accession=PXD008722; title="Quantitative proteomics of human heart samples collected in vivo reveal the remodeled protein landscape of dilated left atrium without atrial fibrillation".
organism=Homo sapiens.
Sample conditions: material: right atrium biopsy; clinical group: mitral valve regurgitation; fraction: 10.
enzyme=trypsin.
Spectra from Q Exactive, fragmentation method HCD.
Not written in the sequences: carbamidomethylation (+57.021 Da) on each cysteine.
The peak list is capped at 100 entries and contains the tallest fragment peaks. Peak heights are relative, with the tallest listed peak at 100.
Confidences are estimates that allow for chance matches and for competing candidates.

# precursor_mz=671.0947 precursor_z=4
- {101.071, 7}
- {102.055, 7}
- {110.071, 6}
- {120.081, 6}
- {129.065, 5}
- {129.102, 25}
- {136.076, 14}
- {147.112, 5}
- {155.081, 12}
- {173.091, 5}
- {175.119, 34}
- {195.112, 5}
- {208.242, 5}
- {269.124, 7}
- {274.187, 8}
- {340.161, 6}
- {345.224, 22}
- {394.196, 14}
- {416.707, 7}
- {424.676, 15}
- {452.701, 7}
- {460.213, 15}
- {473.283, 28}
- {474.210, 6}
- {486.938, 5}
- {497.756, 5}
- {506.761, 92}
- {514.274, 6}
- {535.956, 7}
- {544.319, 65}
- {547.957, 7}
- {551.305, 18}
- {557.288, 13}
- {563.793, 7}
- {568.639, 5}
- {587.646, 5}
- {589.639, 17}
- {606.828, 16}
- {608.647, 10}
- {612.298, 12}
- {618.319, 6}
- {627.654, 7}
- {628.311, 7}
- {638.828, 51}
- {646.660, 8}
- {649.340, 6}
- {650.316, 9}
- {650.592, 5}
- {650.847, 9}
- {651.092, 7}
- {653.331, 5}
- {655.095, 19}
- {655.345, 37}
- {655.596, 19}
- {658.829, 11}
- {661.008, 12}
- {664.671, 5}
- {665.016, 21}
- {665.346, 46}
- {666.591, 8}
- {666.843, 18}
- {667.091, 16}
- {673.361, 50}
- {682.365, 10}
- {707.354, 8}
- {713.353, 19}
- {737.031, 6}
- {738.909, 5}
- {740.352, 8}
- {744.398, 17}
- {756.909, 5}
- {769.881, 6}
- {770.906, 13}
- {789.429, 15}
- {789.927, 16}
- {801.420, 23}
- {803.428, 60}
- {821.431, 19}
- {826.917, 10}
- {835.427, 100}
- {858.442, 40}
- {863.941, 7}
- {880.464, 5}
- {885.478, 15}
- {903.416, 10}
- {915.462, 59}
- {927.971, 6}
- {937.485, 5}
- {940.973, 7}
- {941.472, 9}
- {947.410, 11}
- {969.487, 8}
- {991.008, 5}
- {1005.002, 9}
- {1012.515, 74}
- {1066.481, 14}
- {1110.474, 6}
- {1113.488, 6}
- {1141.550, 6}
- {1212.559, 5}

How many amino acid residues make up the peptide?
Residues: 25.

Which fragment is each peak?
imm Q at 101.071, imm E at 102.055, internal GA at 129.065, internal PG at 155.081, y1 at 175.119, internal PGGG at 269.124, y2 at 274.187, internal PGGGA at 340.161, y3 at 345.224, b7++ at 416.707, y4 at 473.283, y11-H2O++ at 497.756, y11++ at 506.761, b13+++ at 514.274, y5 at 544.319, b14+++ at 557.288, b15+++ at 589.639, b16+++ at 608.647, b17+++ at 627.654, internal PCKLE at 628.311, b18+++ at 646.660, b11++ at 650.316, prec-CH4SO++++ at 655.095, y6-H2O at 655.345, prec-H2O++++ at 666.591, prec-NH3++++ at 666.843, prec-NH3++++ M+1 at 667.091, y6 at 673.361, b20+++ at 713.353, b21+++ at 737.031, y7 at 744.398, b13++ at 770.906, y8 at 801.420, b14-NH3++ at 826.917, b14++ at 835.427, y9 at 858.442, y10 at 915.462, b17++ at 940.973, b17++ M+1 at 941.472, b18++ at 969.487, b19++ at 1005.002, y11 at 1012.515, y12 at 1141.550

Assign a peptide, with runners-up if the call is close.
M(+15.99)TSPSRRPIPCKLEPGGGAEAQAVR
Confidence: confident
Runners-up: none

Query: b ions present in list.
b7, b11, b13, b14, b15, b16, b17, b18, b19, b20 and b21.

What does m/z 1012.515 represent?
m/z 1012.515 corresponds to y11, i.e. the last 11 residues (PGGGAEAQAVR), charge 1+.

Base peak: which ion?
For m/z 835.427, the assignment is b14++: the first 14 residues (MTSPSRRPIPCKLE), charge 2+.